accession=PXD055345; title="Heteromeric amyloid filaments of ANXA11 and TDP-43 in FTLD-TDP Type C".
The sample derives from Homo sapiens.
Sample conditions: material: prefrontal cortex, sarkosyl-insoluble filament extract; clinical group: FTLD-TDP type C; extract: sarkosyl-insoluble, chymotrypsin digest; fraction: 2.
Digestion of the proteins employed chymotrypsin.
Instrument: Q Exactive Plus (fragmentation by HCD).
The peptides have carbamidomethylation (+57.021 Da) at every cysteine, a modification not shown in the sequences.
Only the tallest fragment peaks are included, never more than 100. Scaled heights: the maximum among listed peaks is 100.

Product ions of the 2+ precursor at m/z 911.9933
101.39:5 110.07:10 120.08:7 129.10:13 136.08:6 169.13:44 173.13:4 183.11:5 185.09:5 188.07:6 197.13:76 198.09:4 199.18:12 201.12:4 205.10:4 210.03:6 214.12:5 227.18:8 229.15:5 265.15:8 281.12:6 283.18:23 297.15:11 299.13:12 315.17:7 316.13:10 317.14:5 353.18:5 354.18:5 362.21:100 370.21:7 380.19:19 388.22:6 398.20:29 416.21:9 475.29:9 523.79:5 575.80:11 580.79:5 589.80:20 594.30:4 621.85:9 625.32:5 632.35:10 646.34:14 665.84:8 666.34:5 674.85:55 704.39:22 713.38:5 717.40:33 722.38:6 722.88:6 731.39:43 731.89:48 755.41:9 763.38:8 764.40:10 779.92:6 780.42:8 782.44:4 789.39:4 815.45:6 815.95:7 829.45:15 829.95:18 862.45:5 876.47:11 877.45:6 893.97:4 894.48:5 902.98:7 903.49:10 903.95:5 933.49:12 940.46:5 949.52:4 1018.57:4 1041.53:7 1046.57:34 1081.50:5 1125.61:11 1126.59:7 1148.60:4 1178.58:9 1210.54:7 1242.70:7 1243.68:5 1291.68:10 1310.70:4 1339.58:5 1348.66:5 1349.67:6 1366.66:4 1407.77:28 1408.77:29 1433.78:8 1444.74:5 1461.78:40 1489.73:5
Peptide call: VGGTTPGKGGQTHLGLPVF (99%)
PTMs: none; Molecular formula: C82H131N23O24; Monoisotopic mass: 1821.9737 Da; Mass error: -0.9 ppm; Explained intensity: 67%; Bond coverage: 14 of 18; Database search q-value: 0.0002; Protein: Succinate--CoA ligase [ADP/GDP-forming] subunit alpha, mitochondrial (SUCLG1, P53597); Residues: 83-101; Protein's organism: Homo sapiens; Neutral mass: 1821.972 Da
Matched peaks: 110.07 is H immonium; 120.08 is F immonium; 129.10 is a2; 169.13 is internal PV-CO; 197.13 is internal PV; 214.12 is b3; 265.15 is y2; 283.18 is internal PGK; 297.15 is b4-H2O; 315.17 is b4; 362.21 is y3; 388.22 is a5; 398.20 is b5-H2O; 416.21 is b5; 475.29 is y4; 580.79 is b13-H2O(2+); 589.80 is b13(2+); 646.34 is b14(2+); 665.84 is b15-H2O(2+); 666.34 is b15-NH3(2+); 674.85 is b15(2+); 704.39 is y14(2+); 722.38 is b16-H2O(2+); 722.88 is b16-NH3(2+); 731.39 is b16(2+); 731.89 is b16(2+)+i; 755.41 is b9; 779.92 is b17(2+); 780.42 is b17(2+)+i; 782.44 is y7; 829.45 is b18(2+); 829.95 is b18(2+)+i; 862.45 is y18(2+); 902.98 is precursor-H2O(2+); 903.49 is precursor-NH3(2+); 1041.53 is b12; 1125.61 is y11; 1178.58 is b13; 1291.68 is b14; 1310.70 is y13; 1407.77 is y14; 1408.77 is y14+i; 1433.78 is a16; 1444.74 is b16-NH3; 1461.78 is b16